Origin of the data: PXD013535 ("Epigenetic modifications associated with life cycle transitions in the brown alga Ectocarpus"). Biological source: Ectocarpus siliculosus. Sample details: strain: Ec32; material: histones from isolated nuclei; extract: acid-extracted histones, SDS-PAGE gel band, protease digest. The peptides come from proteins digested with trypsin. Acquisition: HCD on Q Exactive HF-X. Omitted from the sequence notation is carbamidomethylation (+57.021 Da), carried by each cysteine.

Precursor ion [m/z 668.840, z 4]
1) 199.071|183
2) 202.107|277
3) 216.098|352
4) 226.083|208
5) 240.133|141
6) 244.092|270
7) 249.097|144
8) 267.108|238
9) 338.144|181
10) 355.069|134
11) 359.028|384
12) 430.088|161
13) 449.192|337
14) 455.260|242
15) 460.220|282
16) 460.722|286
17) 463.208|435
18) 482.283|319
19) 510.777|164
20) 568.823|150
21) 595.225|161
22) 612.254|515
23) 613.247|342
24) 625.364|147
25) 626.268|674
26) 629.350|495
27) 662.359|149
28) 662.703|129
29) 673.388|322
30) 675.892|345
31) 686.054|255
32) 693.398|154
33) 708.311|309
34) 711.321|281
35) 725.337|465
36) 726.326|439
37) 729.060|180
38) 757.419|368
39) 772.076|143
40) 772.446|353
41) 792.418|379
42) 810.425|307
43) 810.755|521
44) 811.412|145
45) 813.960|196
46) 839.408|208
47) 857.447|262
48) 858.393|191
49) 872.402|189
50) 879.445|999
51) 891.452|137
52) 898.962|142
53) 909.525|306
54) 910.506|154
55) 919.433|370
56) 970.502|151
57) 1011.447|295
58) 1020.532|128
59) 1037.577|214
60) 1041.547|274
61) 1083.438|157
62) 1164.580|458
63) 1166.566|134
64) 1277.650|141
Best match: NEDEEATEKLYTLVQHVEVANIK, probability 99%
Chemical formula: C116H186N30O42 | Calculated monoisotopic mass: 2671.3341 Da | Share of listed intensity explained: 30% | Cleavages seen: 13 of 22 | Precursor neutral mass: 2671.331 Da
Interpreted peaks:
- y21+++ isotope, 810.755
- y13++, 757.419
- y7, 772.446
- a2, 216.098
- y12++, 675.892
- y6, 673.388
- y21+++, 810.425
- y8, 909.525
- b2, 244.092
- y18+++, 686.054
- y8++, 455.260
- y9, 1037.577
- b2-H2O, 226.083
- y14++, 813.960
- y19+++, 729.060
- y9-NH3++, 510.777
- y10++, 568.823
- y11++, 625.364
- y20+++, 772.076
- precursor+++, 891.452
- y9-NH3, 1020.532